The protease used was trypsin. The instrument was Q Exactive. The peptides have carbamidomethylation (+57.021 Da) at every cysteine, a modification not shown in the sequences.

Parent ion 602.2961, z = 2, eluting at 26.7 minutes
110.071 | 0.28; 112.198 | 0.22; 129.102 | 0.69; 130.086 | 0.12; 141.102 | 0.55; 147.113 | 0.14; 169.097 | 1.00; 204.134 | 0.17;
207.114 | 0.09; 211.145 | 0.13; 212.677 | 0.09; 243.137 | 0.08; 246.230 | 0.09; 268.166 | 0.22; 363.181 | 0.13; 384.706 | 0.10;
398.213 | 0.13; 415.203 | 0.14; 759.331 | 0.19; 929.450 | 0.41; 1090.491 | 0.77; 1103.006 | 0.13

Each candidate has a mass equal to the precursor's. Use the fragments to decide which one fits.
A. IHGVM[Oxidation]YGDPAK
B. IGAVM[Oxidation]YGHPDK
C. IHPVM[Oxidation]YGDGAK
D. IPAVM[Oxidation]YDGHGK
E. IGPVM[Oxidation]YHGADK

D

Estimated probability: 99%
Matched peaks: 147.113 [y1], 204.134 [y2], 398.213 [y4], 1090.491 [y10], 211.145 [b2], 129.102 [y1-18], 130.086 [y1-17], 929.450 [y9-64], 268.166 [int. PAV], 415.203 [int. PAVM[Oxidation]], 110.071 [imm(H)]